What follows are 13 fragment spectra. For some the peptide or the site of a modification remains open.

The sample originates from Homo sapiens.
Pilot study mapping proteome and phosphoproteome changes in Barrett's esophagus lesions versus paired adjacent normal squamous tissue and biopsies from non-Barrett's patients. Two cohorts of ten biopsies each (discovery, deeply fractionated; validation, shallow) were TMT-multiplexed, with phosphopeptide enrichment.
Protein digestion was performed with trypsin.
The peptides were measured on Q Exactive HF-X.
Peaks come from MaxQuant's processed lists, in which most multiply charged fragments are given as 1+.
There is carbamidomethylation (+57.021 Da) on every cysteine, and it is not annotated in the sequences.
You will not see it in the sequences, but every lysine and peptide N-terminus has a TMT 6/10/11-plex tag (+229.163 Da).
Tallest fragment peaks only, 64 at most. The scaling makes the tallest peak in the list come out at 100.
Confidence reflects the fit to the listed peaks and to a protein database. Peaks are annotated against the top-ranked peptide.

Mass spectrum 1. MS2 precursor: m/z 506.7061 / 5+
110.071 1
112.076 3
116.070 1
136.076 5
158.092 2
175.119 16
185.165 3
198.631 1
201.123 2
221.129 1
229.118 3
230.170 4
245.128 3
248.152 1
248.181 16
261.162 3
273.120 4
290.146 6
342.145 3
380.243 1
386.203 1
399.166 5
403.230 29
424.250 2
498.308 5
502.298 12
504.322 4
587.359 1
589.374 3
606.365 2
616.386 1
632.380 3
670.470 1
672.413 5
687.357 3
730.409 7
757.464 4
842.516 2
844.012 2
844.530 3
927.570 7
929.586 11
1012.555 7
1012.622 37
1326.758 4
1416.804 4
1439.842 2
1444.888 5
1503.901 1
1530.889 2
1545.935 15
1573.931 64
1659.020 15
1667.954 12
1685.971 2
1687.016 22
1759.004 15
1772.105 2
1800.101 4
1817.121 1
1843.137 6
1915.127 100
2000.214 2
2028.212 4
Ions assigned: no assignments
Ranked matches: no peptide assigned

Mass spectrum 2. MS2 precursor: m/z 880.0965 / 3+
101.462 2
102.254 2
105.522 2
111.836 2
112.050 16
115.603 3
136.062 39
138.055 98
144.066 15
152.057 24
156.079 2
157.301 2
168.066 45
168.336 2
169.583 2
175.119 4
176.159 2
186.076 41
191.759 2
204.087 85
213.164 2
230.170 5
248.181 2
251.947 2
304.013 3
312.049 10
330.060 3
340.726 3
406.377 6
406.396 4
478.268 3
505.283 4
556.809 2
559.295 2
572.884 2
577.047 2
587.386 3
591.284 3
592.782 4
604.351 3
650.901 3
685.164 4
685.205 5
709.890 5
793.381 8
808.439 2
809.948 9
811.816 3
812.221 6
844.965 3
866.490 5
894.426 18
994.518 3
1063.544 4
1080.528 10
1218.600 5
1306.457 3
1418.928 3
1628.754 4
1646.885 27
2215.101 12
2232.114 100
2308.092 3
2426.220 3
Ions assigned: no assignments
Ranked matches: not identified

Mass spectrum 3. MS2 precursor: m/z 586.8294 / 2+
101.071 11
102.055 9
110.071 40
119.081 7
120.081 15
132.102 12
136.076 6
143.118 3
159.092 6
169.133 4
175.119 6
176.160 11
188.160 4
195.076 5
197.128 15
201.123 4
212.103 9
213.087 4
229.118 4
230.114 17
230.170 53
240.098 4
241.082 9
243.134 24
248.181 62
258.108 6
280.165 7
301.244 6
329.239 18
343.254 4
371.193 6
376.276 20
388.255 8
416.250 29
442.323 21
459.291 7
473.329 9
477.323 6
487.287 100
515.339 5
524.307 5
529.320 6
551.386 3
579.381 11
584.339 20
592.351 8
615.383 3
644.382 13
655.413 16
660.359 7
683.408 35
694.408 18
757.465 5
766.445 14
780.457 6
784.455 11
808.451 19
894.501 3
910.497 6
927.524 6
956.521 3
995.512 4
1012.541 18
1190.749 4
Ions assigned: no assignments
Ranked matches: no reliable match

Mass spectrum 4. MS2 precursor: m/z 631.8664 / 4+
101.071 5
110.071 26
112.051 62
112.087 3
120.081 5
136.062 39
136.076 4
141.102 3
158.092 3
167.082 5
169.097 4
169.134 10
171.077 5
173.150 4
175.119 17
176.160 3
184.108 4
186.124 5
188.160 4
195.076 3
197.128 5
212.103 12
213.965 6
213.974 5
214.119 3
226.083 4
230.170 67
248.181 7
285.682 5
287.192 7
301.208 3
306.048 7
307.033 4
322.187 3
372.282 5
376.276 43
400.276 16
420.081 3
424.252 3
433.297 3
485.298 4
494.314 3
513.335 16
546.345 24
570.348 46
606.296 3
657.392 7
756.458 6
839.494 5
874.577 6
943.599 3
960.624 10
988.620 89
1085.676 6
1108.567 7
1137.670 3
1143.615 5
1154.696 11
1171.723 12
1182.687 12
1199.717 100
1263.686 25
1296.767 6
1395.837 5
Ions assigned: no assignments
Ranked matches: no peptide assigned

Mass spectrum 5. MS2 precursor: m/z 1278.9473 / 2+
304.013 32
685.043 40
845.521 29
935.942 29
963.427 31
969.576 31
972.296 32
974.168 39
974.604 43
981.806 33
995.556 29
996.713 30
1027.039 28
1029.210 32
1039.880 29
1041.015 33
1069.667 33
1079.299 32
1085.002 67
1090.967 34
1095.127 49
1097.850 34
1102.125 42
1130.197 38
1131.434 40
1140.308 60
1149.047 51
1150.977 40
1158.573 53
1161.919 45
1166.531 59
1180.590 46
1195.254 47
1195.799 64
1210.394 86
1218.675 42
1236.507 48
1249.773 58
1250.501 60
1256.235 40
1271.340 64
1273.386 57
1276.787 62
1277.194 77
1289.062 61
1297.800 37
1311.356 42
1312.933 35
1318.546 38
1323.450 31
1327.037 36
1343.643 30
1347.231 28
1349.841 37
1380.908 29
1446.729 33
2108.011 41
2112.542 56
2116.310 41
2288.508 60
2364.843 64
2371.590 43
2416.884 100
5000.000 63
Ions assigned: no assignments
Ranked matches: not identified

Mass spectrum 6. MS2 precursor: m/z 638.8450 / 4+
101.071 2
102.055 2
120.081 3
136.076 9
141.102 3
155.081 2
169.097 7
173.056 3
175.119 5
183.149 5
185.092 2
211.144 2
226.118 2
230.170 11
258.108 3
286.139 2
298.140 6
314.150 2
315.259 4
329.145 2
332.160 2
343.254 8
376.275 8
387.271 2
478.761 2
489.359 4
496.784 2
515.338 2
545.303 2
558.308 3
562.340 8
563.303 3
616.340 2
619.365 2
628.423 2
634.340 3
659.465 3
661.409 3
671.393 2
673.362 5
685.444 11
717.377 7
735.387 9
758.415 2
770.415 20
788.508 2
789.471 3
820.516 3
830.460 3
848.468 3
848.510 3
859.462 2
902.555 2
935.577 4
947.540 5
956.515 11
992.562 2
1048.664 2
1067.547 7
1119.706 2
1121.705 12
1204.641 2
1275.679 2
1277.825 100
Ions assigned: 101.071: immonium Q; 102.055: immonium E; 120.081: immonium F; 175.119: y1; 226.118: internal PGA; 230.170: cleaved tag; 298.140: internal EAP; 329.145: internal QEA; 545.303: y4; 563.303: b3; 616.340: y5; 634.340: b4; 673.362: y6; 717.377: b5-H2O; 735.387: b5; 770.415: y7; 830.460: b6-H2O; 848.468: b6; 947.540: b7; 1067.547: y10; 1204.641: b9; 1275.679: b10
Ranked matches:
- GFEATLVQEAPIPAEPGALQER [99%]

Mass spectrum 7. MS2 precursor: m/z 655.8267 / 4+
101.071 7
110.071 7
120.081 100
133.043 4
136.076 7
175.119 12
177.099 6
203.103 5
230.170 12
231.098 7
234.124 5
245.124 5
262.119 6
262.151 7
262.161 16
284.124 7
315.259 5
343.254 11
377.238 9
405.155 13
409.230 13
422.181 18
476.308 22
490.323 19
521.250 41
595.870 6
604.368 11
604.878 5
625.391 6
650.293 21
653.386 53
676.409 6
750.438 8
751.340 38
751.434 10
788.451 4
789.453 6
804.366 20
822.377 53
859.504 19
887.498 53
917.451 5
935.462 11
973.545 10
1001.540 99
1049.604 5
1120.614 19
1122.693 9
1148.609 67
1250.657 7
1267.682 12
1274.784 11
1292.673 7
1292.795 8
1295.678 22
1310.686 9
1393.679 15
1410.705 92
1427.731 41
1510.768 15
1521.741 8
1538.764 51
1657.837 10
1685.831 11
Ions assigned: 101.071: immonium Q; 110.071: immonium H; 120.081: immonium F; 133.043: immonium C(cam); 136.076: immonium Y; 175.119: y1; 203.103: internal TE-CO; 230.170: cleaved tag; 231.098: internal TE; 234.124: internal NF-CO; 245.124: y2-NH3; 262.119: internal NF; 262.151: y2; 315.259: a1; 343.254: b1; 405.155: y3-NH3; 422.181: y3; 490.323: b2; 521.250: y4; 625.391: a3; 650.293: y5; 653.386: b3; 750.438: b4; 751.340: y6; 804.366: y7-H2O; 822.377: y7; 859.504: a5; 887.498: b5; 917.451: y8-H2O; 935.462: y8; 973.545: a6; 1001.540: b6; 1120.614: a7; 1148.609: b7; 1267.682: a8; 1295.678: b8; 1393.679: b9-NH3; 1410.705: b9; 1510.768: a10; 1521.741: b10-NH3; 1538.764: b10; 1657.837: a11; 1685.831: b11
Ranked matches:
- IFYPHNFFDQFLATEVCSR [99%]

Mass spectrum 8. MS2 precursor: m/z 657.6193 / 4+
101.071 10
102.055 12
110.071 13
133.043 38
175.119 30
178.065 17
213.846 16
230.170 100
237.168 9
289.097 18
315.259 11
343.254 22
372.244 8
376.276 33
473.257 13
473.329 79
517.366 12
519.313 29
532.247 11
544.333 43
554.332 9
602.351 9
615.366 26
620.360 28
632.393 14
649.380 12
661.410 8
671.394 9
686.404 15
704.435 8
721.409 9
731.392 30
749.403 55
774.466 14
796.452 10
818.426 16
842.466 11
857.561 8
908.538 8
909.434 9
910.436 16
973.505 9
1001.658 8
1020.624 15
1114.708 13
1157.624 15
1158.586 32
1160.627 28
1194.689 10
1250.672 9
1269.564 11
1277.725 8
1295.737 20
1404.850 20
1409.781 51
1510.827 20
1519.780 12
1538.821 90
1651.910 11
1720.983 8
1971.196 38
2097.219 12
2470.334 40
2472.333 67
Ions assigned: 102.055: immonium E; 110.071: immonium H; 133.043: immonium C(cam); 175.119: y1; 230.170: cleaved tag; 315.259: a1; 343.254: b1; 532.247: y4; 1510.827: b9; 1519.780: y10
Ranked matches:
- IVHKGDECILKDNNER [90%]

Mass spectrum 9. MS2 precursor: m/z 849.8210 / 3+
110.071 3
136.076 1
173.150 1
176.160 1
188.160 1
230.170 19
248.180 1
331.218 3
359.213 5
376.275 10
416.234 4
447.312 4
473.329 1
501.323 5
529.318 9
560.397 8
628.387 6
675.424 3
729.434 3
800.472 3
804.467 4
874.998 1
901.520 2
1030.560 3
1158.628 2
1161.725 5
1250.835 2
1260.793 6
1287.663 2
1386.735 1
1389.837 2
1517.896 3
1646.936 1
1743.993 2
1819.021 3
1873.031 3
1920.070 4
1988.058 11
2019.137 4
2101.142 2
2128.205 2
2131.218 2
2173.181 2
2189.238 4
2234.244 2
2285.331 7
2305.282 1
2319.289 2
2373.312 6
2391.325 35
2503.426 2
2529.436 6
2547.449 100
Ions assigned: 230.170: cleaved tag; 331.218: a1; 359.213: b1; 376.275: y1; 416.234: b2; 447.312: y2; 501.323: a3; 529.318: b3; 560.397: y3; 628.387: b4; 675.424: y4; 729.434: b5; 800.472: b6; 804.467: y5; 901.520: b7; 1030.560: b8; 1158.628: b9; 1161.725: y6; 1260.793: y7; 1287.663: b10; 1386.735: b11; 1389.837: y8; 1517.896: y9; 1646.936: y10; 1743.993: b12; 1819.021: y12; 1873.031: b13; 1920.070: y13; 1988.058: b14; 2019.137: y14; 2101.142: b15; 2189.238: y16; 2547.449: precursor
Ranked matches:
- EGIVTATEQEVKEDIAK [99%]

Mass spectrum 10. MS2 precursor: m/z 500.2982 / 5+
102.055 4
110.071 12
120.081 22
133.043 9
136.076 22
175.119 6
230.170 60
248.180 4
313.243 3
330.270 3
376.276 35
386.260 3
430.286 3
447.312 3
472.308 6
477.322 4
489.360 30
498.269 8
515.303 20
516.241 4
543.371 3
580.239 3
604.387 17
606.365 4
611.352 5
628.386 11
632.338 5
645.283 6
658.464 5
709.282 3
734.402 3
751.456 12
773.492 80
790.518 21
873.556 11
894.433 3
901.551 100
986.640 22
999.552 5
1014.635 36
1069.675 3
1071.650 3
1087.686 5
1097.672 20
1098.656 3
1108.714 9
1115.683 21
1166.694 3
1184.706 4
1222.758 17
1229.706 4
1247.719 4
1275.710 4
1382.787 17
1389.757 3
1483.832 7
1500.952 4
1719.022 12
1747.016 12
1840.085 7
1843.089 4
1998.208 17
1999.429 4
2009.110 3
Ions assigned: 120.081: immonium F; 133.043: immonium C(cam); 230.170: cleaved tag; 376.276: y1; 472.308: internal NK; 489.360: y2; 604.387: y3; 632.338: internal CNK; 658.464: b2; 734.402: internal NKFD; 751.456: y4; 773.492: b3; 873.556: a4; 901.551: b4; 986.640: a5; 1014.635: b5; 1087.686: a6; 1097.672: b6-H2O; 1098.656: b6-NH3; 1108.714: y5; 1115.683: b6; 1222.758: y6; 1247.719: a7; 1275.710: b7; 1382.787: y7; 1389.757: b8; 1483.832: y8; 1719.022: a9; 1747.016: b9; 2009.110: b11
Ranked matches:
- AKDQLTCNKFDLK [99%]

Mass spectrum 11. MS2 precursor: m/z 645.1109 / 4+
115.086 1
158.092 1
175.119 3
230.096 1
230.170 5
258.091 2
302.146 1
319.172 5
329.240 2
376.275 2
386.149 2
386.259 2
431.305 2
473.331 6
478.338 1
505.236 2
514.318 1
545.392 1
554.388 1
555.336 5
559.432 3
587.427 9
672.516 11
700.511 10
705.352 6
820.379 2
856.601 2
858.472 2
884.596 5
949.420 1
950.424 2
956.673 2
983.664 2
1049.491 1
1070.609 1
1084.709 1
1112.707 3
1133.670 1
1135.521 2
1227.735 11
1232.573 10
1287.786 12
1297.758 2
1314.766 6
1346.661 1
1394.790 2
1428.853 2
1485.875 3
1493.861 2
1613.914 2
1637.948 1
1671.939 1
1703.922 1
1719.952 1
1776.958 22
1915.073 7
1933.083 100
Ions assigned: 230.170: cleaved tag; 329.240: b1; 376.275: y1; 473.331: y2; 555.336: b3; 858.472: y5; 1394.790: b8; 1493.861: b9; 1637.948: y10; 1719.952: b11
Ranked matches:
- VPEPCQPKVPEPCQPK [90%]

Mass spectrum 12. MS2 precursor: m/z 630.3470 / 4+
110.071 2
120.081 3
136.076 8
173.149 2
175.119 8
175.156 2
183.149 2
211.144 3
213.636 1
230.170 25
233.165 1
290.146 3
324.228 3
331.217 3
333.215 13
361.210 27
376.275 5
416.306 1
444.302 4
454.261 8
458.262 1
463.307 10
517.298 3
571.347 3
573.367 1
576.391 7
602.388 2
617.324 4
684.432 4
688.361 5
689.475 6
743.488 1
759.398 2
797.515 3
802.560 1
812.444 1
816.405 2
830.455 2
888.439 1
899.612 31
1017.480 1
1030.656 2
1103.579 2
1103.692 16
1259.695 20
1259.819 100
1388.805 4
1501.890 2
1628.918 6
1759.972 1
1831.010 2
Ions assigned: 110.071: immonium H; 136.076: immonium Y; 175.119: y1; 230.170: cleaved tag; 454.261: b2; 617.324: b3; 688.361: b4; 759.398: b5; 888.439: b6; 1017.480: b7; 1388.805: y10; 1501.890: y11; 1759.972: y13; 1831.010: y14
Ranked matches:
- SHYAAEEISEKLSQLQAR [90%]

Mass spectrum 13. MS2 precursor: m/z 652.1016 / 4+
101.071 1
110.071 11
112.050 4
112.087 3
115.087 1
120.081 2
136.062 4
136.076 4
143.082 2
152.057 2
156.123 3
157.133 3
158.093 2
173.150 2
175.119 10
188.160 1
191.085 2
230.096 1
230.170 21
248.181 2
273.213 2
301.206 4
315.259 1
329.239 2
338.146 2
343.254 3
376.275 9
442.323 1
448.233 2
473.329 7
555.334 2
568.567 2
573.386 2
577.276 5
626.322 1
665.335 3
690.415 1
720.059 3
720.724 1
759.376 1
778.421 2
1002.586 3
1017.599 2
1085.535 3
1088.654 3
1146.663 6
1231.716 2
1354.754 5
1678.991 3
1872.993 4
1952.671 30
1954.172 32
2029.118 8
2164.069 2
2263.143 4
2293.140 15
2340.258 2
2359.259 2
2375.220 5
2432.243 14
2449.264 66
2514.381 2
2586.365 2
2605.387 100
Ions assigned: 110.071: immonium H; 112.087: immonium R-NH3; 158.093: y1-NH3; 175.119: y1; 230.170: cleaved tag; 315.259: a1; 338.146: y5-NH3 2+; 343.254: b1; 442.323: b2; 448.233: y3; 577.276: y4; 626.322: y8 2+; 720.059: b12 3+; 759.376: y10 2+; 1088.654: b5; 1354.754: b7; 2029.118: b11; 2164.069: y13; 2263.143: y14; 2605.387: precursor
Ranked matches:
- LVCKEHEAMKDELCR [90%]